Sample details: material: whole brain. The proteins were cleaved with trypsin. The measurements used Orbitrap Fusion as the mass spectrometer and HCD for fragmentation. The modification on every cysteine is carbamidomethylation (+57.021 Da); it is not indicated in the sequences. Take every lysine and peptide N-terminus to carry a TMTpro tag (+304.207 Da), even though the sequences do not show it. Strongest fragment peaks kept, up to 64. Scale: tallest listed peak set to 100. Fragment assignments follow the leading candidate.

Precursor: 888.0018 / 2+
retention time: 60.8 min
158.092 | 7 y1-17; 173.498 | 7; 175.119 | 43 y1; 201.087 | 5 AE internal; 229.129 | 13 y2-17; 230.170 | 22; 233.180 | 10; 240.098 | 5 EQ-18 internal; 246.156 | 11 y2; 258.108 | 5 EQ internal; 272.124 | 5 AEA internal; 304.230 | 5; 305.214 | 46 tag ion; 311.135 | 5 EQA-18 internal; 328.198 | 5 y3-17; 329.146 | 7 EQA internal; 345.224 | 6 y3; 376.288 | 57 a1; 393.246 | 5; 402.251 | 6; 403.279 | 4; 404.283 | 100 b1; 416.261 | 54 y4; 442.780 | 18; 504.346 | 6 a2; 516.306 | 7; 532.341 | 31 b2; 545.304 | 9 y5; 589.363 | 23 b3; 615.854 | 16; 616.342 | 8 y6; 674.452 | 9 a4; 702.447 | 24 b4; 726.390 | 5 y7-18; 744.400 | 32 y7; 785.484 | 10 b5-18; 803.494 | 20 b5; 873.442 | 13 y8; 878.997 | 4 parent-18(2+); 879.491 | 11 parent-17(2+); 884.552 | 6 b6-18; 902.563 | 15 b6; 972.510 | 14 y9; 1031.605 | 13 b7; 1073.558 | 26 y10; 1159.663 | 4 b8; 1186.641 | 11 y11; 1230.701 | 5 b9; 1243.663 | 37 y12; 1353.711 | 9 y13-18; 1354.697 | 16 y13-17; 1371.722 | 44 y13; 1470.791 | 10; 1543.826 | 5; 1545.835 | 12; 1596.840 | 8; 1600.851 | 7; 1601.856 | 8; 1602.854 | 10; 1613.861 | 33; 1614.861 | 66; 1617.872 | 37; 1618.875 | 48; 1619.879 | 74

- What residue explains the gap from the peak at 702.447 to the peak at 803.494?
  The spacing of 101.047 matches threonine (T), whose residue mass is 101.048.

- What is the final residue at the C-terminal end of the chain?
  Arginine (R)

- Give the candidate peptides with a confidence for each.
  VQGLTVEQAEAVAR, 99%